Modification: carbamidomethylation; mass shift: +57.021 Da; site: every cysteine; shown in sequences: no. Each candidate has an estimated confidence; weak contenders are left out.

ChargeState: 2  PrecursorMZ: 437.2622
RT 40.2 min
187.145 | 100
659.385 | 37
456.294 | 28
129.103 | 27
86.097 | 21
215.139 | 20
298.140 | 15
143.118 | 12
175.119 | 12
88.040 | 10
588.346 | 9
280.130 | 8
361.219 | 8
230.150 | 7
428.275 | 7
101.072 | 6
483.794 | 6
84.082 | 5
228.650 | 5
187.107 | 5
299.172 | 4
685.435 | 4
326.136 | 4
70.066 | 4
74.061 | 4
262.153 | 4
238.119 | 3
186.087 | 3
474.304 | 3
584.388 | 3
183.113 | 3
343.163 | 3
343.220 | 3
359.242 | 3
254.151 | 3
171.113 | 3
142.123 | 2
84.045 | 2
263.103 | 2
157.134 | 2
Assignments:
175.12 y1 +R
262.15 y2 +S
361.22 y3 +V
474.30 y4 +L
588.35 y5 +N
659.39 y6 +A
215.14 b2 +TI
456.29 y4-H2O
228.65 y4-H2O++
74.06 a1
187.15 a2
186.09 internal AN
187.11 internal VS
299.17 internal IAN
86.10 immonium L/I
ID: TIANLVSR
Confidence: secure, 99%
PTMs: none | Chemical formula: C37H68N12O12 | Precursor mass error: +2.2 ppm | Backbone bonds with an ion: 6 of 7 | Organism: Ectocarpus siliculosus | Order taken from the database: T1-I2

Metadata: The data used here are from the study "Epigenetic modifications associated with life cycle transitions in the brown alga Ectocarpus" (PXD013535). In terms of species, the sample is from Ectocarpus siliculosus. Sample conditions: strain: Ec32; material: histones from isolated nuclei; extract: acid-extracted histones, SDS-PAGE gel band, protease digest. For digestion, trypsin was used. MS instrument: Q Exactive HF-X | fragmentation: HCD.